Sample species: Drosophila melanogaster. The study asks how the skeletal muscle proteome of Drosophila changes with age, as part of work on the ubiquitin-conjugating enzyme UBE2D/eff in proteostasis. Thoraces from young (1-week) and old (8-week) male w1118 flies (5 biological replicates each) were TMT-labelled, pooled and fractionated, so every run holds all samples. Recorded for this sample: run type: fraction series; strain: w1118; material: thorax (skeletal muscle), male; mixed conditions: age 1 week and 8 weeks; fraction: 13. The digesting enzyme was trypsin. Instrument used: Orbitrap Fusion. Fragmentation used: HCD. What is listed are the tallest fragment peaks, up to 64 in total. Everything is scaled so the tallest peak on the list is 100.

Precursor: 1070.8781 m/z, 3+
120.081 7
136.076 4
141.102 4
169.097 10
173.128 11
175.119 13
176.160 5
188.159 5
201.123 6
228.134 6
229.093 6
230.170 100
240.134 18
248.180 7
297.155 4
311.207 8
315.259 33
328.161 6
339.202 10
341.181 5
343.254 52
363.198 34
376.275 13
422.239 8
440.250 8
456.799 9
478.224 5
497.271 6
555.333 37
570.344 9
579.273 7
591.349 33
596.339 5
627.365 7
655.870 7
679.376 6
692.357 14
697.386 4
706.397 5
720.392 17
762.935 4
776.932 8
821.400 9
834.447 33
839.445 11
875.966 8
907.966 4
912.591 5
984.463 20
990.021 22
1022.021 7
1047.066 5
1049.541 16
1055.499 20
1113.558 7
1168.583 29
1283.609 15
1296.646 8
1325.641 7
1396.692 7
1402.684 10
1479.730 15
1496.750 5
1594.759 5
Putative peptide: [+229.1629]-LPDK[+229.1629]PGDEELDM[+15.9949]LDLAYELTDTSR
P(correct): 99%
Modifications: a TMT 6/10/11-plex tag on the N-terminus, a TMT 6/10/11-plex tag on K4 and oxidation on M12; Error: +2.2 ppm; Matched intensity: 70%; Species: Drosophila melanogaster; Observed mass: 3209.612 Da; Order not shown by the fragments: P2-D3, P5-D7, T22-S23
Ions assigned:
175.119: y1
363.198: y3
478.224: y4
579.273: y5
692.357: y6
821.400: y7
984.463: y8
1055.499: y9
1168.583: y10
1283.609: y11
1396.692: y12
343.254: b1
555.333: b3
912.591: b4
456.799: b4++
591.349: b7++
655.870: b8++
720.392: b9++
776.932: b10++
834.447: b11++
907.966: b12++
1022.021: b14++
1479.730: y13-CH4SO
1594.759: y14-CH4SO
315.259: a1
1049.541: p-CH4SO+++
570.344: int(PDK[+229.1629])
627.365: int(DK[+229.1629]PG)
839.445: int(PDK[+229.1629]PGD)
136.076: Y immonium
230.170: tag ion